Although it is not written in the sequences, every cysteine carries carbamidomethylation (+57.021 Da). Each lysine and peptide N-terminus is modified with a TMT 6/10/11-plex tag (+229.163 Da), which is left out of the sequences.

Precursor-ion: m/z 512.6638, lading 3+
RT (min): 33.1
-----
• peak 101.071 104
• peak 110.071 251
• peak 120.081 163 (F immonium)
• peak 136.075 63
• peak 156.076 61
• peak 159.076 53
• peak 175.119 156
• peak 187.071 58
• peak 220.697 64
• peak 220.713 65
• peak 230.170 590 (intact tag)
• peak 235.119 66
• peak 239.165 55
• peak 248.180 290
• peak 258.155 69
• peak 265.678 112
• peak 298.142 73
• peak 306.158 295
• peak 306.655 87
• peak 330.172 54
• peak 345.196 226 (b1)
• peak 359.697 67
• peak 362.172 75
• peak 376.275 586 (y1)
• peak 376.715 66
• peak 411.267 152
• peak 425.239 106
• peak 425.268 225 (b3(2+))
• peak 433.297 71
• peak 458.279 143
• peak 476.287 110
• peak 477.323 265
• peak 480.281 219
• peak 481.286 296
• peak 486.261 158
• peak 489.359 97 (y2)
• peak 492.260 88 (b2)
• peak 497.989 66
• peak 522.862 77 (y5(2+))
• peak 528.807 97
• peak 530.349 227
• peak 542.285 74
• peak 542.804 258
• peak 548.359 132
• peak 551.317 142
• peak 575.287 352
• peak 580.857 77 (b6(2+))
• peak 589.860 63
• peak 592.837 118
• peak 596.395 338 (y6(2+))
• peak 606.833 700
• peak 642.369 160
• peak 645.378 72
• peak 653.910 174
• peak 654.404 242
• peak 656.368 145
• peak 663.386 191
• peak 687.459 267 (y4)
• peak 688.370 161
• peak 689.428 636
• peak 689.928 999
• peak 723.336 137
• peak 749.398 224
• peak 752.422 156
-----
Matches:
- DFKPTLK, probability 0.99
Modifications: only the fixed ones
Elemental formula: C64[13C]12H125N12[15N]3O17
Monoisotopic mass: 1534.9691 Da
Mass error: +0.3 ppm
Cleavages seen: 5 of 6
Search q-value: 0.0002
Taxon: Oceanidesulfovibrio marinus
Precursor neutral mass: 1534.970 Da
Residues whose order the peaks leave open: P4-T5

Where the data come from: Source organism: Oceanidesulfovibrio marinus. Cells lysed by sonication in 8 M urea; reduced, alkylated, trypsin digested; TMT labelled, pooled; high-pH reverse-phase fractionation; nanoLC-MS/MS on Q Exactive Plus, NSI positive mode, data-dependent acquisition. Sample conditions: run type: fraction series; strain: CS1; material: cells. Protein cleavage by trypsin. Recorded with HCD fragmentation (instrument: Q Exactive Plus).